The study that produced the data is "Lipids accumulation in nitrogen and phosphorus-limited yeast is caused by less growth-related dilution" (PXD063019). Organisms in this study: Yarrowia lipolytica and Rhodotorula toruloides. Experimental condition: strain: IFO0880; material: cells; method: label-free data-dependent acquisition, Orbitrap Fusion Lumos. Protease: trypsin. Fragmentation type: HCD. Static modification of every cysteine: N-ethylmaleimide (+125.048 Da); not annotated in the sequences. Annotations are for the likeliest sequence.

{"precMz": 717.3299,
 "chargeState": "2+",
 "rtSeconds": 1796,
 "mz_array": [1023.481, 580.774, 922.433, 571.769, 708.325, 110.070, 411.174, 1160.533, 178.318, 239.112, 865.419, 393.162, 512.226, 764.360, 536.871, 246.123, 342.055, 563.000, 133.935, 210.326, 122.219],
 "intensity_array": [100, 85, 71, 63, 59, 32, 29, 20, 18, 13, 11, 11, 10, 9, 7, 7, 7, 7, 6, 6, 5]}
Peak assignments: 110.07 -> immonium H | 239.11 -> int. HT | 246.12 -> a2 | 393.16 -> b3-H2O | 411.17 -> b3 | 512.23 -> b4 | 571.77 -> y10-H2O++ | 580.77 -> y10++ | 708.33 -> precursor-H2O++ | 764.36 -> y6 | 865.42 -> y7 | 922.43 -> y8 | 1023.48 -> y9 | 1160.53 -> y10
Best candidate: SWHTGTFANQER (90%)
Elemental formula: C62H88N20O20
Precursor mass error: -2.2 ppm
Bond coverage: 5 of 11
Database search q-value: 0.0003
Observed mass: 1432.645 Da
Stretches of unproven order: S1-W2, F7-R12